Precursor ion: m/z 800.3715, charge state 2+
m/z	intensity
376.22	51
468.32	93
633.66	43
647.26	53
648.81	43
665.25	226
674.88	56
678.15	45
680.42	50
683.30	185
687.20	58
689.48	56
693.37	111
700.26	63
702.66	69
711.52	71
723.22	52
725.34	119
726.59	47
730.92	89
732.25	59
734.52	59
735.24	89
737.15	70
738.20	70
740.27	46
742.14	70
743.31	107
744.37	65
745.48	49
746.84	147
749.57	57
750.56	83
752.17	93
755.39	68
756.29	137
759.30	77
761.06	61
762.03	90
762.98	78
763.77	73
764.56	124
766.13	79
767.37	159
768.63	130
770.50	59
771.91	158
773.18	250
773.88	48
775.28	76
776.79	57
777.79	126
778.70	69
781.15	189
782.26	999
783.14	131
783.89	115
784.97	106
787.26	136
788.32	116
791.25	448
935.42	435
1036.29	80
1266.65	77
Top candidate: AYVDDTPADEM(ox)K(tmt), 99%
Modifications: oxidation on M11 and a TMT 6/10/11-plex tag on K12
Molecular formula: C65[13C]4H107N14[15N]O26S
Theoretical neutral mass: 1598.7337 Da
Mass error: -3.3 ppm
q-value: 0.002
Neutral mass: 1598.728 Da
Order taken from the database: A1-Y2, P7-A8, D9-M11
Explained peaks:
- y1+, 376.22
- y4+, 767.37
- y6+, 935.42
- y6++, 468.32
- y7+, 1036.29
- y9+, 1266.65
- y10++, 683.30
- b6+, 665.25
- b6-H2O+, 647.26
- prec-H2O++, 791.25

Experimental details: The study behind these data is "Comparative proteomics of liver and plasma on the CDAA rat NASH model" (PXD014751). Taxonomy: Rattus norvegicus. Liver homogenised, or plasma depleted of six abundant proteins; SDS denaturation, TCEP/iodoacetamide, acetone precipitation, trypsin/LysC digest, TMT labelling, high-pH reversed-phase fractionation into 8 fractions; nanoLC C18 75 cm, Orbitrap Fusion Lumos SPS-MS3. Recorded for this sample: strain: Han Wistar (RjHan:WI); time: 12 weeks on diet; diet: CDAA and CSAA animals mixed in one TMT plex. Protease for the digest: trypsin. Peptides were fragmented with CID and the spectra were recorded on Orbitrap Fusion Lumos. Fragments were measured at unit resolution, so match them within 0.5 m/z.